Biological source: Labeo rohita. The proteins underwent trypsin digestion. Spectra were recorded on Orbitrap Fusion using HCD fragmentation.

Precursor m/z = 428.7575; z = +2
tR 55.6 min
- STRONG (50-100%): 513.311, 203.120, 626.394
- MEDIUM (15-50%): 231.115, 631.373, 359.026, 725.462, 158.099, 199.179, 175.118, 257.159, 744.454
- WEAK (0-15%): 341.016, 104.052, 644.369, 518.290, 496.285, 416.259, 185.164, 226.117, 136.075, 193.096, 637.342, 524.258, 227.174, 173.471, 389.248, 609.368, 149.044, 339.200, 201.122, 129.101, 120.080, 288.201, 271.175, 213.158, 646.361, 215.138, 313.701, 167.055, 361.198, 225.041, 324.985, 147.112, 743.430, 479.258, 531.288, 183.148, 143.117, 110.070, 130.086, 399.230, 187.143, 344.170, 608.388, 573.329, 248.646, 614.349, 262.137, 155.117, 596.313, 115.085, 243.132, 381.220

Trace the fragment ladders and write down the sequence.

Precursor m/z = 428.7575, charge = 2+, neutral mass = 855.500 Da.

With water plus a proton (19.018) as the starting point, the y ladder from the C-terminus reads:
y1 175.118: +156.100 = R
y2 288.201: +113.083 = L/I
y3 416.259: +128.058 = Q
y4 513.311: +97.052 = P
y5 626.394: +113.083 = L/I
y6 725.462: +99.068 = V
Beyond the last y ion, up to the whole peptide (MH+): 131.05 = M

Spectrum assigned to MVLPQIR (calc. 855.500 Da). These steps cannot tell L from I.

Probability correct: 0.99
Fragment annotation: y(1) at 175.118; y(2) at 288.201; y(3) at 416.259; y(4) at 513.311; y(4)^2 at 257.159; y(5) at 626.394; y(5)^2 at 313.701; y(6) at 725.462; b(2) at 231.115; y(2)-17 at 271.175; y(3)-17 at 399.230; y(4)-17 at 496.285; y(4)-17^2 at 248.646; y(5)-17 at 609.368; a(2) at 203.120; int VL-28 at 185.164; int VL at 213.158; int PQ at 226.117; int LPQ at 339.200; imm. M at 104.052